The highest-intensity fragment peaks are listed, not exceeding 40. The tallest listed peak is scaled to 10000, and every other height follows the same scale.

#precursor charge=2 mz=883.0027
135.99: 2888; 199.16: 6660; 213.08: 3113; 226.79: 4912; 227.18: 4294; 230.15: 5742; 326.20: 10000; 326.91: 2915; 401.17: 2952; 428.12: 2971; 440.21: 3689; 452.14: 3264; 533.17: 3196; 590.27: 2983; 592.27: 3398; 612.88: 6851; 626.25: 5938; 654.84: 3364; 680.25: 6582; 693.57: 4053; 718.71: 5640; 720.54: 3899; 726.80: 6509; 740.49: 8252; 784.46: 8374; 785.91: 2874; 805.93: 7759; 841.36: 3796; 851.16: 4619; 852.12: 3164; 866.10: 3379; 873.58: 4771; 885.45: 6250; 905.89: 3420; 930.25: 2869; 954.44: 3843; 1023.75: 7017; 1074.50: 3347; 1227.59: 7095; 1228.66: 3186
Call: IIVVLGSNQDINRLPN
Reliability: probable, 90%
Chemical formula: C77H133N23O24 | Calculated monoisotopic mass: 1763.9894 Da | Error: +0.8 ppm | Bonds covered: 5 of 15 | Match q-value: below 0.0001 | From protein: TrkA-N (Tery_3882, Q10XV5) | Residues: 217-232 | Observed mass: 1763.991 Da | Stretches of unproven order: V4-L5, G6-Q9, D10-L14, P15-N16
Peak identities:
b3: 326.20
y11: 1227.59
a2: 199.16
y2: 230.15
b2: 227.18
y13^2: 720.54
y7: 841.36
y11+i: 1228.66

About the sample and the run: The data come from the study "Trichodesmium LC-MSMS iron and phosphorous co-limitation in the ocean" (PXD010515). Organism of origin: Trichodesmium erythraeum IMS101. Conditions of this sample: strain: IMS101. Peptides were generated by digestion with trypsin. Analysis was carried out on Orbitrap Fusion. Fragment tolerance: 0.5 m/z.